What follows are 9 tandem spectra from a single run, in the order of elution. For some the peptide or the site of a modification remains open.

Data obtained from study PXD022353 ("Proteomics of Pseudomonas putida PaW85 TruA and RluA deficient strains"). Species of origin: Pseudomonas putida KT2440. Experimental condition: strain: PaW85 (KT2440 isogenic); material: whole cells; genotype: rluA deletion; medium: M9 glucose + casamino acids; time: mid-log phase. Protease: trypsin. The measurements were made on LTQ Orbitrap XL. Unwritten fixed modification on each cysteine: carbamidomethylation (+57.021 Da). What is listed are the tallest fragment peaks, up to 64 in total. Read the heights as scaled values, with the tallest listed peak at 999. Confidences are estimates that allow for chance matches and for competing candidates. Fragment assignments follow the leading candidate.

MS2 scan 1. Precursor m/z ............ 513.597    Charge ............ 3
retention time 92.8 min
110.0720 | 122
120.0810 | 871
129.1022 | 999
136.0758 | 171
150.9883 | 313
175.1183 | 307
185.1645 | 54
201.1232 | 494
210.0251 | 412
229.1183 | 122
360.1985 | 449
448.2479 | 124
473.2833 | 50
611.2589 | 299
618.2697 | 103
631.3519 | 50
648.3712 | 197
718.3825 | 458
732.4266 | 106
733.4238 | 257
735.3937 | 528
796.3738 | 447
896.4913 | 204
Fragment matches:
110.0720: H immonium
175.1183: y1
360.1985: y3
473.2833: y4
611.2589: b5
631.3519: y6
718.3825: y7
Putative peptide: CEIHAPISGTIGQR (confidence 0.90)

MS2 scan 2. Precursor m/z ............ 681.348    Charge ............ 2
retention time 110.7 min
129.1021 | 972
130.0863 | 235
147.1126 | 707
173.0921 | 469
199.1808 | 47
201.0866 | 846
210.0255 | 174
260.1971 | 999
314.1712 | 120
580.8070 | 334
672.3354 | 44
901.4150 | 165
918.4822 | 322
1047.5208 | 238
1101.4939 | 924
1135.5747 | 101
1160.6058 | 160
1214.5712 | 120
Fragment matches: no ion series assigned
Putative peptide: not identified

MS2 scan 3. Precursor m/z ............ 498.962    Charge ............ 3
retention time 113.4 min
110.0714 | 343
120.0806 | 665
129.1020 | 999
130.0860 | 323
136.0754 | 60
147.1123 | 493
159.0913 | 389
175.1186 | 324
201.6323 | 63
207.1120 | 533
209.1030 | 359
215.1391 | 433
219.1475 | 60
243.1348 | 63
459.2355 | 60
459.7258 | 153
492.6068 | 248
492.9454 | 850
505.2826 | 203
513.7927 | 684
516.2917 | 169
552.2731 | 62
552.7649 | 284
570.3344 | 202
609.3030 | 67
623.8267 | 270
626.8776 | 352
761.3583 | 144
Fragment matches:
175.1186: y1
201.6323: y3++
215.1391: a2
243.1348: b2
505.2826: y8-NH3++
513.7927: y8++
570.3344: y9++
626.8776: y10++
Putative peptide: ELLLPLREEARR (confidence 0.85)

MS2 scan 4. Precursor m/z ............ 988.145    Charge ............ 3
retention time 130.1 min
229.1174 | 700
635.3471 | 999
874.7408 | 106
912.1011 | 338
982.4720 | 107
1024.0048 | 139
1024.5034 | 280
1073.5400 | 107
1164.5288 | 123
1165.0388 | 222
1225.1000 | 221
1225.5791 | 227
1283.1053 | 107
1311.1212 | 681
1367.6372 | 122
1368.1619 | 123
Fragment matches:
229.1174: b2
635.3471: y5
912.1011: y24+++
982.4720: parent-NH3+++
1024.0048: y17++
1024.5034: y17++ M+1
1073.5400: y18++
1164.5288: b21++
1165.0388: b21++ M+1
1225.1000: y21++
1311.1212: y23++
1367.6372: y24++
Putative peptide: DLLGDSSEVSLSHKNCDKVQDPYSLR (confidence 0.60)

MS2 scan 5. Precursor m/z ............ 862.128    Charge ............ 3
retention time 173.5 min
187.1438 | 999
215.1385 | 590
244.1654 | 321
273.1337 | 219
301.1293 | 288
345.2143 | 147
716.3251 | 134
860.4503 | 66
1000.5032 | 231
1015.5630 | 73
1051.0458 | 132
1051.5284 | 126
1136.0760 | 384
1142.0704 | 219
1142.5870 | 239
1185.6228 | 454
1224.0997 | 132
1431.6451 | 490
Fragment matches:
187.1438: a2
215.1385: b2
244.1654: y2
860.4503: y8
1000.5032: y18++
1051.0458: y19++
1136.0760: y21++
1185.6228: y22++
Putative peptide: TIVGLTPIRESDINSQAMTELAPK (confidence 0.90)

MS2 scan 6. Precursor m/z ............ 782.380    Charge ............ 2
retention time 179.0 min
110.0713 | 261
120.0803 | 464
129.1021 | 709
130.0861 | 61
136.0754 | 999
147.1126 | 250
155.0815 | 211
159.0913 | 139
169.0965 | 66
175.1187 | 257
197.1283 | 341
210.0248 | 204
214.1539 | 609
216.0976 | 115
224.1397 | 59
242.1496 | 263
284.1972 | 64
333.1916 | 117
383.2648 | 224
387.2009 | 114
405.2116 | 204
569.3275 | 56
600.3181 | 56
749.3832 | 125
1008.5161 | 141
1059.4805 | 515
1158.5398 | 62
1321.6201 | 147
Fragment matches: no ion series assigned
Putative peptide: unidentified

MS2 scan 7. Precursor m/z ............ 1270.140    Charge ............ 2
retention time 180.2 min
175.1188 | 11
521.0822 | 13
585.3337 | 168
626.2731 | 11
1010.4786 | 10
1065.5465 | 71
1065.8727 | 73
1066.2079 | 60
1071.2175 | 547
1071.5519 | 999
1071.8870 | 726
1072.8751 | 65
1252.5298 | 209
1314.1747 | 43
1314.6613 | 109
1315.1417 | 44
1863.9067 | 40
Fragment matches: no ion series assigned
Putative peptide: unassigned

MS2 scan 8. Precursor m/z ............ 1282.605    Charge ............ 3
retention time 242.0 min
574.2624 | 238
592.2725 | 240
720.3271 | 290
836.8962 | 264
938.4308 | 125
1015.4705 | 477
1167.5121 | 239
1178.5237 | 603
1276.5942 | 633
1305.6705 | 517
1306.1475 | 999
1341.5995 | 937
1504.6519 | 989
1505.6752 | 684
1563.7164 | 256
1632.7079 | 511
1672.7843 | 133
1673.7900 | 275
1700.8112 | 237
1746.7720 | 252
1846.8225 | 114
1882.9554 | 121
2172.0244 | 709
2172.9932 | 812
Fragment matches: no ion series assigned
Putative peptide: unassigned

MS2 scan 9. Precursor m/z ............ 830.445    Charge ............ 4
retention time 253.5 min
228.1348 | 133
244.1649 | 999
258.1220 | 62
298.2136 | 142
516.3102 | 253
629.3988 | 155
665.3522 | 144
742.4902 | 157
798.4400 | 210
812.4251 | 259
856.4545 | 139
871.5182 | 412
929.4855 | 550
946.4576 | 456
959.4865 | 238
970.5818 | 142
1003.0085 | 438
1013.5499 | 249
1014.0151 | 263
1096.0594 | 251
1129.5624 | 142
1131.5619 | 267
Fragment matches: no ion series assigned
Putative peptide: none found